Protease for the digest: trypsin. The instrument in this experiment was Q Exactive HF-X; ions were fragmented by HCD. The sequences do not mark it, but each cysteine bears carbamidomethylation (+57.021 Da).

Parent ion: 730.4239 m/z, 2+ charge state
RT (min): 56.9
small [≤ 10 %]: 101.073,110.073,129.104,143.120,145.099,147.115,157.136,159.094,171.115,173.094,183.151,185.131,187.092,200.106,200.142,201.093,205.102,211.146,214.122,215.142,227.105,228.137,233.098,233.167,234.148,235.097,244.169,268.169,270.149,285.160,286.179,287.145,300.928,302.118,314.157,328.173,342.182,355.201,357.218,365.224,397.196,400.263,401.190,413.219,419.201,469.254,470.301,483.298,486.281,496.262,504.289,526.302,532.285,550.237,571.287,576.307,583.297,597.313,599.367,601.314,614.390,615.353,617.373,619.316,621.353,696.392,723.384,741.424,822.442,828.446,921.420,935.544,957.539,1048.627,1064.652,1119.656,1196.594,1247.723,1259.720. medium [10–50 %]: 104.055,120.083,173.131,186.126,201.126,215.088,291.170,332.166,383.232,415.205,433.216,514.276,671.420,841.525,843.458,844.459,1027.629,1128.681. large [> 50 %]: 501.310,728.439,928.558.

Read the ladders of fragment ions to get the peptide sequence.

Since the precursor at m/z 730.4239 has charge 2+, its neutral mass is 1458.833 Da.

y ions: C-terminus first, starting mass water plus a proton (19.018):
y1 147.115: +128.097 = K
y2 234.148: +87.033 = S
y3 291.170: +57.022 = G
y5 501.310: +210.140 = tentatively L/I + P, order unknown
y6 614.390: +113.080 = L/I
y7 671.420: +57.030 = G
y8 728.439: +57.019 = G
y9 841.525: +113.086 = L/I
y10 928.558: +87.033 = S
y11 1027.629: +99.071 = V
y12 1128.681: +101.052 = T
y13 1259.720: +131.039 = M
From the end of the y ladder to the whole peptide (MH+): 200.12 = tentatively L/I + S, or T + V, order unknown

b series, reading in from the N-terminus, initial value a proton (1.007):
b2 201.126: +200.119 = tentatively L/I + S, or T + V, order unknown
b3 332.166: +131.040 = M
b4 433.216: +101.050 = T
b5 532.285: +99.069 = V
b6 619.316: +87.031 = S

The steps fix <gap 200.119>MTVSLGGL<gap 210.140>GSK, where a mass stands for residues that they leave open. I and L are not distinguished.

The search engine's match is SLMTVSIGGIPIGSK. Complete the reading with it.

200.119 Da is SL, whose residues add up to 200.116.
210.140 Da is PI, whose residues add up to 210.137.
The whole peptide comes to 1458.812 Da, against 1458.833 measured.

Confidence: firm
Explained peaks:
m/z 147.115: y(1) +K
m/z 234.148: y(2) +S
m/z 291.170: y(3) +G
m/z 501.310: y(5) +PI
m/z 614.390: y(6) +I
m/z 671.420: y(7) +G
m/z 728.439: y(8) +G
m/z 841.525: y(9) +I
m/z 928.558: y(10) +S
m/z 1027.629: y(11) +V
m/z 1128.681: y(12) +T
m/z 1259.720: y(13) +M
m/z 201.126: b(2) +SL
m/z 332.166: b(3) +M
m/z 433.216: b(4) +T
m/z 532.285: b(5) +V
m/z 619.316: b(6) +S
m/z 129.104: y(1)-H2O
m/z 483.298: y(5)-H2O
m/z 621.353: y(13)-H2O^2+
m/z 314.157: b(3)-H2O
m/z 415.205: b(4)-H2O
m/z 514.276: b(5)-H2O
m/z 601.314: b(6)-H2O
m/z 828.446: b(9)-H2O
m/z 173.131: a(2)
m/z 504.289: a(5)
m/z 143.120: int(IG-CO)
m/z 171.115: int(IG)
m/z 183.151: int(IP-CO)
m/z 205.102: int(MT-CO)
m/z 211.146: int(IP)
m/z 215.088: int(MT-H2O)
m/z 228.137: int(IGG)
m/z 233.098: int(MT)
m/z 268.169: int(GIP)
m/z 355.201: int(PIGS)
m/z 357.218: int(VSIG)
m/z 419.201: int(MTVS)
m/z 104.055: immonium M
Probably mixed in: NVQALIVFGETAAK, charge 2, m/z 730.92; its peaks: b(2) 214.122, b(3) 342.182, b(4) 413.219, b(5) 526.302, y(6) 576.307, y(8) 822.442, y(11) 1119.656, y(12) 1247.723